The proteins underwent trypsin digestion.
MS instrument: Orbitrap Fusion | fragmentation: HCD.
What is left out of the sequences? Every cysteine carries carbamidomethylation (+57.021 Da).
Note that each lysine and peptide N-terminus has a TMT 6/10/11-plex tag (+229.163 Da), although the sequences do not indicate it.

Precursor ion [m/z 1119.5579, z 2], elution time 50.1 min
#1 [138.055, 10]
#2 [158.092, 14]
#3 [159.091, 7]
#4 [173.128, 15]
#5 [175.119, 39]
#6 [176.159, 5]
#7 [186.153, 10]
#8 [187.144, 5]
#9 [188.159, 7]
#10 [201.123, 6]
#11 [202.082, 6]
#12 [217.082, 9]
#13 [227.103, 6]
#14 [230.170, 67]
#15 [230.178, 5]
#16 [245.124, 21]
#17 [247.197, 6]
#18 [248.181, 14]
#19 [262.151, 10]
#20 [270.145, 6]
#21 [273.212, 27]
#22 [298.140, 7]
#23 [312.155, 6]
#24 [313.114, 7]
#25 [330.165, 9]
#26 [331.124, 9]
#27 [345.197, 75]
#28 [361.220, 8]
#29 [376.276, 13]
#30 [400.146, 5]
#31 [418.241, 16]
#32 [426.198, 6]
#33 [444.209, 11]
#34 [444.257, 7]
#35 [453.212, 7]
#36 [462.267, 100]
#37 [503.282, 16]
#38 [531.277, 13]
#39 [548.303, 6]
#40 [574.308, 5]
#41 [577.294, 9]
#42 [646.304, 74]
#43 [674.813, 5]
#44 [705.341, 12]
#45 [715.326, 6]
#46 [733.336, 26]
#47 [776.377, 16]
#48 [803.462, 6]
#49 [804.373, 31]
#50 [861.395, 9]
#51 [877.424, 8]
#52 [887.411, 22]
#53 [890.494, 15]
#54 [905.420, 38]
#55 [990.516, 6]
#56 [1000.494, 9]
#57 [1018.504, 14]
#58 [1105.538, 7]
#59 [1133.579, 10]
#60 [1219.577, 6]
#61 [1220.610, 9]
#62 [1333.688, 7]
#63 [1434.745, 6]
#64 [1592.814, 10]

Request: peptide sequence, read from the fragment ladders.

The precursor m/z of 1119.5579 at charge 2+ translates to a neutral mass of 2237.101 Da.

Reading from the C-terminal end, the y series starts at water plus a proton (19.018):
y1 175.119: +156.101 = R
y2 262.151: +87.032 = S
y3 361.220: +99.069 = V
y4 462.267: +101.047 = T
y5 577.294: +115.027 = D
y7 803.462: +226.168 = perhaps L/I + L/I
y8 890.494: +87.032 = S
y10 1133.579: +243.085 = a gap that may be D + Q, or E + N, or G + W (this step gives no order)
y11 1220.610: +87.031 = S
y12 1333.688: +113.078 = L/I
y13 1434.745: +101.057 = T
y15 1592.814: +158.069 = a gap that may be A + S, or G + T (this step gives no order)
From the last y ion to the whole peptide (MH+): 645.29 = residues left unassigned

b series, N-terminal end first, starting from the mass of a proton (1.007):
b1 345.197: +344.190 = D with the terminal +229.16
b2 531.277: +186.080 = W
b3 646.304: +115.027 = D
b4 733.336: +87.032 = S
b5 804.373: +71.037 = A
b6 905.420: +101.047 = T
b7 1018.504: +113.084 = L/I
b8 1105.538: +87.034 = S
b9 1219.577: +114.039 = N

b 1219.577 plus y 890.494 differs from the neutral mass plus two protons by 129.04 = E

Partial sequence: DWDSATLSNES[226.168]DTVSR. L = Leu or Ile.

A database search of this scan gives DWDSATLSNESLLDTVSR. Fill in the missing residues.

226.168 Da is LL, whose residues add up to 226.168.
The peptide's calculated mass is 2237.101 Da.

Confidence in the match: 0.99
Fragment matches: 462.267 y4, 345.197 b1, 646.304 b3, 230.170 intact tag, 175.119 y1, 905.420 b6, 804.373 b5, 733.336 b4, 887.411 b6-H2O, 245.124 y2-NH3, 503.282 a2, 776.377 a5, 890.494 y8, 173.128 int. LS-CO, 158.092 y1-NH3, 1018.504 b7, 531.277 b2, 705.341 a4, 444.209 int. LSNE, 262.151 y2, 1592.814 y15, 1133.579 y10, 330.165 int. ESL, 1220.610 y11, 331.124 int. SNE, 1000.494 b7-H2O, 217.082 int. ES, 577.294 y5, 361.220 y3, 877.424 a6, 313.114 int. SNE-H2O, 159.091 imm W, 444.257 y4-H2O, 1105.538 b8, 1333.688 y12, 312.155 int. ESL-H2O, 990.516 a7, 803.462 y7, 202.082 int. SN, 1219.577 b9, 715.326 b4-H2O, 1434.745 y13, 201.123 int. LS